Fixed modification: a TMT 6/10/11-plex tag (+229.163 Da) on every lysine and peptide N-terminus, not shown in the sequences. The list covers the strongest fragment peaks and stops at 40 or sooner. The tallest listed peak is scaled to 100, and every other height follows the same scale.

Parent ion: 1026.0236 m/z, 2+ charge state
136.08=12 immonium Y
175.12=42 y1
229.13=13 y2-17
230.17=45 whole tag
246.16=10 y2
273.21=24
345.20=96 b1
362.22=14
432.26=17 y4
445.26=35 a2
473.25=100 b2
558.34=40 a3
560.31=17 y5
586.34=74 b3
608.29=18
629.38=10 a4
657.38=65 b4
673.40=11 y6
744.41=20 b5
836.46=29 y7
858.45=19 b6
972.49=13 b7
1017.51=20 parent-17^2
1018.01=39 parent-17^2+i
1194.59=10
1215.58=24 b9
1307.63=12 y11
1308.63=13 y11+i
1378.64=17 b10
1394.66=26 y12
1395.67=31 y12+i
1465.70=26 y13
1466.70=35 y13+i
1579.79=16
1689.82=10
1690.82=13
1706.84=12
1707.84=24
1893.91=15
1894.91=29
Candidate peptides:
1. DQLASNNNEYIQSVAR (firm, 99%)
Precursor error: +2.1 ppm; Bond coverage: 13 of 15; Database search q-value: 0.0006; Residues the ladder does not order: N8-E9, S13-V14

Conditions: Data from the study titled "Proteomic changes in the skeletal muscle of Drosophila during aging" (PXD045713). The sample derives from Drosophila melanogaster. Conditions of this sample: run type: fraction series; strain: w1118; material: thorax (skeletal muscle), male; mixed conditions: age 1 week and 8 weeks; fraction: 7. For digestion, trypsin was used. MS/MS on Orbitrap Fusion, fragmentation by HCD.